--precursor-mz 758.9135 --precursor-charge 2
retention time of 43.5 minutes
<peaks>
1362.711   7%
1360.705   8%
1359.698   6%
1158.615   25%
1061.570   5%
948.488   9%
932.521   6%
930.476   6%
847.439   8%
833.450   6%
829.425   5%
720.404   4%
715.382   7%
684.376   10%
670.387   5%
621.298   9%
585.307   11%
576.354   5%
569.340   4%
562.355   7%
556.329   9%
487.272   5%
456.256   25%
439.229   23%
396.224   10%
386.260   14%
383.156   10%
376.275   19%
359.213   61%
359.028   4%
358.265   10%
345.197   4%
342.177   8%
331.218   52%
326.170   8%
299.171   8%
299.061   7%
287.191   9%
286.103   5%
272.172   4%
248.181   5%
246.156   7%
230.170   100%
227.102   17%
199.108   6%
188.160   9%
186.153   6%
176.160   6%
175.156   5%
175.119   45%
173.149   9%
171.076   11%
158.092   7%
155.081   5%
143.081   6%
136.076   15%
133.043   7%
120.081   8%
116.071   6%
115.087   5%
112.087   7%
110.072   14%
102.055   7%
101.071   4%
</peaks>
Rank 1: (+229.16)-EPQ(+0.98)VYTLPPSR (high, 95%)
Calculated mass: 1515.8136 Da; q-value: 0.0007; Neutral mass: 1515.812 Da
Fragment assignments: 102.055 = immonium E; 112.087 = immonium R-NH3; 136.076 = immonium Y; 158.092 = y1-NH3; 175.119 = y1; 199.108 = int(PQ(+0.98)-CO); 227.102 = int(PQ(+0.98)); 230.170 = intact tag; 326.170 = int(PQ(+0.98)V); 331.218 = a1; 342.177 = y3-NH3; 359.213 = b1; 439.229 = y4-NH3; 456.256 = y4; 569.340 = y5; 585.307 = b3; 670.387 = y6; 684.376 = b4; 829.425 = b5-H2O; 833.450 = y7; 847.439 = b5; 930.476 = b6-H2O; 932.521 = y8; 948.488 = b6; 1061.570 = b7; 1158.615 = b8

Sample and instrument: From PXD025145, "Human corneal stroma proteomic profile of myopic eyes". Organism: Homo sapiens. Experimental condition: run type: fraction series; material: corneal stroma tissue (surgical lenticule); clinical group: myopia; tmt channels: low myopia (3 pools) and high myopia (3 pools); fraction: fraction 2. Digestion of the proteins employed trypsin. The peptide ions were fragmented by HCD; the mass spectrometer was Q Exactive.